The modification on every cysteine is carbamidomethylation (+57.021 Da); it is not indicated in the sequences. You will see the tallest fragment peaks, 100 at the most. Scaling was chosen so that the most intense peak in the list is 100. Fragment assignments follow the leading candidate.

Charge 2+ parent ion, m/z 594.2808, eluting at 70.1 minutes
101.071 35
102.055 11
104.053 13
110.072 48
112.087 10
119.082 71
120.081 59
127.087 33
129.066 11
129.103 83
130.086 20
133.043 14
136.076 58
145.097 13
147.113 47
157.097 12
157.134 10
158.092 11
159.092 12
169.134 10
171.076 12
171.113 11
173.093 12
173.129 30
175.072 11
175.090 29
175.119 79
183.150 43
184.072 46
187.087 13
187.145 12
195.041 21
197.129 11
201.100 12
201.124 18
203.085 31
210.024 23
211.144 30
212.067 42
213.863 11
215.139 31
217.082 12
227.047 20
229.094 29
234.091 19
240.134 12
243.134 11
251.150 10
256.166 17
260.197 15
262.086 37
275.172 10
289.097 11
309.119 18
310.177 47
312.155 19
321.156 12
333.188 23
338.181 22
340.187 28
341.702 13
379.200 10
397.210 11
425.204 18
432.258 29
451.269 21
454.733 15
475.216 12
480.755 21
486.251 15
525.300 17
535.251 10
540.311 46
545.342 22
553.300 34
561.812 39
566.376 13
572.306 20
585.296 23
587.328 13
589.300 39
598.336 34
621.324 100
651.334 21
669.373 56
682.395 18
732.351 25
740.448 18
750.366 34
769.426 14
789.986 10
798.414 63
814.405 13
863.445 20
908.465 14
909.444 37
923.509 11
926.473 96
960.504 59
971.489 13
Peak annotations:
175.119 y1 +R
338.181 y2 +Y
451.269 y3 +L
598.336 y4 +F
669.373 y5 +A
798.414 y6 +E
926.473 y7 +Q
262.086 b2 +TC
158.092 y1-NH3
321.156 y2-NH3
908.465 y7-H2O
909.444 y7-NH3
454.733 y7-H2O(2+)
234.091 a2
101.071 imm(Q)
102.055 imm(E)
112.087 imm(R-NH3)
120.081 imm(F)
133.043 imm(C(cam))
136.076 imm(Y)
Interpretation: TCQEAFLYR 99%
Modifications: only the fixed ones
Elemental formula: C52H78N14O16S
Error: +2.5 ppm
Intensity explained: 27%
Backbone bonds with an ion: 7 of 8
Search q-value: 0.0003
Source protein: COMM domain-containing protein (DPMN_012794, A0A9D4N7P6)
Observed mass: 1186.547 Da
Order not fixed by the main ion series: T1-C2

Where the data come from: organism=Dreissena rostriformis bugensis. Proteolytic enzyme: trypsin. The spectra were recorded on Q Exactive HF-X.